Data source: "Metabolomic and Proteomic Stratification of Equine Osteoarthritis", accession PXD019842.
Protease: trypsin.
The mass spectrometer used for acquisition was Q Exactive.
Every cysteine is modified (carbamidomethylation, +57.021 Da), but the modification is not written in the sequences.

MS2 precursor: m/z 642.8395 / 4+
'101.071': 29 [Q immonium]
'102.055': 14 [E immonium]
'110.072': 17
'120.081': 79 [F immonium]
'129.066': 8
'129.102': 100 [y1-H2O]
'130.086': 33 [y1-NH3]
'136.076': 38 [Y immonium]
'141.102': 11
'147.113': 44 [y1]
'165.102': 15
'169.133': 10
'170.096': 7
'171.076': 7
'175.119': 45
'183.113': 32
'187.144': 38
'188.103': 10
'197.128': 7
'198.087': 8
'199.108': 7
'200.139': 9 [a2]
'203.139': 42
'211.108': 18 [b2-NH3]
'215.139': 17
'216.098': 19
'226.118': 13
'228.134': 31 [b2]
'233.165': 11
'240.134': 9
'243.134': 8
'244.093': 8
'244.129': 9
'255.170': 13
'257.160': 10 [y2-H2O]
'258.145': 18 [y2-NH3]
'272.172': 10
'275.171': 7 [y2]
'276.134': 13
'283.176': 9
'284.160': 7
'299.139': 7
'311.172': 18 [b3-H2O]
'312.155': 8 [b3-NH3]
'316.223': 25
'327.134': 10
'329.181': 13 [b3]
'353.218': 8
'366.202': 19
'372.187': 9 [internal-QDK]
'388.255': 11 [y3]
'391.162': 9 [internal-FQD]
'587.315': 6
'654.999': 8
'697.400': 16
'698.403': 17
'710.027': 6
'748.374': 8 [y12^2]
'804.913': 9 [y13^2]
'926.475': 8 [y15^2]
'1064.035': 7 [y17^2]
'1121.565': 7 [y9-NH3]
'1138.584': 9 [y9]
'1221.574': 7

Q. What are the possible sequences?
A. LNTLFQDKLEEVNTYRTDLQK
Match confidence: 0.99